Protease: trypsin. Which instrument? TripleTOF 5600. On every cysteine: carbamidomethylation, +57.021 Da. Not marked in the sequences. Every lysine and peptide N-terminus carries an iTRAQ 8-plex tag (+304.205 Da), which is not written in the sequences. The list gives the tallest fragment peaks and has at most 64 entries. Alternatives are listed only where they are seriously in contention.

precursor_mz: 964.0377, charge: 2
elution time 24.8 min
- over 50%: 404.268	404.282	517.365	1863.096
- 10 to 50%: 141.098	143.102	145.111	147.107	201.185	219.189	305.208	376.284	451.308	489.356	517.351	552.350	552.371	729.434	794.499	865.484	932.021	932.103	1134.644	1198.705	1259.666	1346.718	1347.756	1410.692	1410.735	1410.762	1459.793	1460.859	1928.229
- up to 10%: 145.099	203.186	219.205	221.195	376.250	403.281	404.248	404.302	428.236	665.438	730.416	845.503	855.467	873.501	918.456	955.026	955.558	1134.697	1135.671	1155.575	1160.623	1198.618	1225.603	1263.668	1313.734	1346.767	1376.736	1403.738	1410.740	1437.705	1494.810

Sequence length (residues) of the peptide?
Number of residues: 12.

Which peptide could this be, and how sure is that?
VLPDGSLM(+15.99)EITK
Match probability: 99%

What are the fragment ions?
517.365 b_2
404.282 b_1
451.308 y_1
305.208 tag ion
552.371 y_2
729.434 b_4
376.284 a_1
1198.705 y_8
794.499 y_4
489.356 a_2
955.558 p-NH3^2+
955.026 p-H2O^2+
873.501 b_6
1346.767 y_10-CH4SO
665.438 y_3
1410.740 y_10
855.467 b_6-H2O
1313.734 y_9
845.503 a_6

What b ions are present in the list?
b1, b2, b4 and b6.